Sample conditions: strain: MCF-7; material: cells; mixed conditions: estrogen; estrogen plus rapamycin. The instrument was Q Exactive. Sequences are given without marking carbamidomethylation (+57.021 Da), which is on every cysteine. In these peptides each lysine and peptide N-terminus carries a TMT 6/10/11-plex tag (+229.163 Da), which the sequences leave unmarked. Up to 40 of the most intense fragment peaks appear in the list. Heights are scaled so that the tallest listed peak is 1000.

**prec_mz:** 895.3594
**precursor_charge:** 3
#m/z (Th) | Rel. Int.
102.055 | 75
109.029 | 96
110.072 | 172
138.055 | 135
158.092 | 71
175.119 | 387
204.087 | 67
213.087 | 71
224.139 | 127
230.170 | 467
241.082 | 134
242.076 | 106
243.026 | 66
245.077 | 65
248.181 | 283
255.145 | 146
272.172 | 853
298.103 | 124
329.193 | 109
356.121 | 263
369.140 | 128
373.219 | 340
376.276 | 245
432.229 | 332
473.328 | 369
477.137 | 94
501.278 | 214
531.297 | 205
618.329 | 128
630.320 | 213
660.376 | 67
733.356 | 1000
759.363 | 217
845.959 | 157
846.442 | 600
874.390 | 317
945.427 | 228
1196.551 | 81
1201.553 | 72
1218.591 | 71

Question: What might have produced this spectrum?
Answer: SDVSDIGS(+79.97)DNCS(+79.97)LADEEQTPR [confident, 99%]

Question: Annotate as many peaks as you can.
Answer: [(175.119, "y1"), (272.172, "y2"), (373.219, "y3"), (501.278, "y4"), (630.320, "y5"), (759.363, "y6"), (874.390, "y7"), (945.427, "y8"), (432.229, "b2"), (531.297, "b3"), (618.329, "b4"), (733.356, "b5"), (846.442, "b6"), (158.092, "y1-NH3"), (255.145, "y2-NH3"), (1201.553, "b10-H3PO4"), (245.077, "DE internal"), (102.055, "imm E"), (230.170, "cleaved tag")]